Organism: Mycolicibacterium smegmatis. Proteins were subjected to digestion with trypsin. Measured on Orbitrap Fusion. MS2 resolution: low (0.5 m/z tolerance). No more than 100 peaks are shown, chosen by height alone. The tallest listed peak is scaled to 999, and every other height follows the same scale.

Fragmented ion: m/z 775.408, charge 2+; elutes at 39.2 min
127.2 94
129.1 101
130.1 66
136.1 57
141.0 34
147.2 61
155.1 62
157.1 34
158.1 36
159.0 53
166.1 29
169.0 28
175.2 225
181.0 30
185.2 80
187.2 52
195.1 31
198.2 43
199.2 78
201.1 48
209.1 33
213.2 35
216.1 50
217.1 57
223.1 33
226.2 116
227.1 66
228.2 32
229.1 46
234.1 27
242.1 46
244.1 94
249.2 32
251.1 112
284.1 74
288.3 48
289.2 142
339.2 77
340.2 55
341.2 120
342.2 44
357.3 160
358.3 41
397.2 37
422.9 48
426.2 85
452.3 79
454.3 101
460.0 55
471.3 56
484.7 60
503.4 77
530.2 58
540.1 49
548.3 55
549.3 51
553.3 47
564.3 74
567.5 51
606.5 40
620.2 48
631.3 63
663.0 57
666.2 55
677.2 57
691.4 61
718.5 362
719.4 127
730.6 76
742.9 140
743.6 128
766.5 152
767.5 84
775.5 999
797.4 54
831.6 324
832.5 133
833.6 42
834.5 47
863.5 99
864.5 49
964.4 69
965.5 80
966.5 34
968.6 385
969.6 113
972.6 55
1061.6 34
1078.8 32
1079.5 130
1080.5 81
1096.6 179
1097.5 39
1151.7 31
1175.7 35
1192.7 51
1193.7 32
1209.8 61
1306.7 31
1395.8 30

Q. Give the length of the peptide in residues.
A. Residues: 14.

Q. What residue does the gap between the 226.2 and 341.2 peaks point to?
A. A difference of 115.0 is observed; it matches aspartate (D), residue mass 115.0.

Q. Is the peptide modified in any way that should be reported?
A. No reportable modification.

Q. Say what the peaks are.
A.
ion	m/z
y(1) +R	175.2
y(2) +L	288.3
y(4) +SQ	503.4
y(5) +Q	631.3
y(6) +S	718.5
y(7) +L	831.6
y(8) +H	968.6
y(9) +Q	1096.6
y(10) +L	1209.8
y(11)++ +D	663.0
y(12) +A	1395.8
b(2) +GP	155.1
b(3) +A	226.2
b(4) +D	341.2
b(5) +L	454.3
y(1)-H2O	157.1
y(1)-NH3	158.1
y(10)-NH3	1192.7
b(6)-H2O	564.3
a(2)	127.2
a(3)	198.2
a(5)	426.2
precursor-H2O++	766.5
y(8) isotope	969.6
y(9) isotope	1097.5
y(10)-NH3 isotope	1193.7

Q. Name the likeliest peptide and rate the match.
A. GPADLQHLSQSQLR
Confidence: secure, 99%

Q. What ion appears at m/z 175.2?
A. Ion: y(1). m/z: 175.2. Corresponds to the last residue (R), charge 1+.

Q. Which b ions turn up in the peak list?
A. b2, b3, b4 and b5.

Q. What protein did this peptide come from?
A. 1-deoxy-D-xylulose-5-phosphate synthase (dxs, A0QW19), residues 7 to 20.

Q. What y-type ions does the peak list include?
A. y1, y2, y4, y5, y6, y7, y8, y9, y10, y11 and y12.